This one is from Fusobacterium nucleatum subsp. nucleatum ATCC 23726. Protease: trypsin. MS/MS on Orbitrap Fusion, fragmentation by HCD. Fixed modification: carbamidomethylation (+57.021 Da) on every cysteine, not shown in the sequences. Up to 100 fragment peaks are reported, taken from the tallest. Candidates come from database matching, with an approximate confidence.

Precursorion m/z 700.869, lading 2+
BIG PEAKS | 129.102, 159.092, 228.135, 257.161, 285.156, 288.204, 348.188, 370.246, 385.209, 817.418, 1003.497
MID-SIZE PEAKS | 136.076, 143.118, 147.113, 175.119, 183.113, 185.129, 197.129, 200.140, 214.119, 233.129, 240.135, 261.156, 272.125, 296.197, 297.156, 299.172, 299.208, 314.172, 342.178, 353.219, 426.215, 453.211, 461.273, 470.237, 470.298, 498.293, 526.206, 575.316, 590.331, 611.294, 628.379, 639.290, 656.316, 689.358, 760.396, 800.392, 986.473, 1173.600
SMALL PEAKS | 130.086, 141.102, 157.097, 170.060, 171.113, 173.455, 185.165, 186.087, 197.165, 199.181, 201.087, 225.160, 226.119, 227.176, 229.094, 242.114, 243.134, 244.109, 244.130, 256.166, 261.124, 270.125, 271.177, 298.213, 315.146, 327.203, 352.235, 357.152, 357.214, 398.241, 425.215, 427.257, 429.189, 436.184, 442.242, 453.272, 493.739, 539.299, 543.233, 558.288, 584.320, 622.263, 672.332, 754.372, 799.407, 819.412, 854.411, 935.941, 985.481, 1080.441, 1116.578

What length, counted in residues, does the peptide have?
Residue count: 14.

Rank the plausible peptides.
1) AGVGIWGANNLSNK, 99%

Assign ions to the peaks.
| m/z | ion |
|---|---|
| 129.10 | y1-H2O |
| 130.09 | y1-NH3 |
| 143.12 | GI-CO internal |
| 147.11 | y1 |
| 157.10 | GV internal |
| 159.09 | immonium W |
| 171.11 | GI internal |
| 186.09 | AN internal |
| 200.14 | a3 |
| 214.12 | GVG internal |
| 228.14 | b3 |
| 229.09 | NN internal |
| 244.11 | WG internal |
| 244.13 | y2-NH3 |
| 257.16 | a4 |
| 261.16 | y2 |
| 285.16 | b4 |
| 315.15 | WGA internal |
| 327.20 | GVGI internal |
| 342.18 | NNL internal |
| 348.19 | y3 |
| 357.15 | GANN internal |
| 370.25 | a5 |
| 398.24 | b5 |
| 429.19 | WGAN internal |
| 461.27 | y4 |
| 493.74 | y9-NH3(2+) |
| 558.29 | y5-NH3 |
| 575.32 | y5 |
| 584.32 | b6 |
| 672.33 | y6-NH3 |
| 689.36 | y6 |
| 760.40 | y7 |
| 799.41 | y8-H2O |
| 800.39 | y8-NH3 |
| 817.42 | y8 |
| 985.48 | y9-H2O |
| 986.47 | y9-NH3 |
| 1003.50 | y9 |
| 1116.58 | y10 |
| 1173.60 | y11 |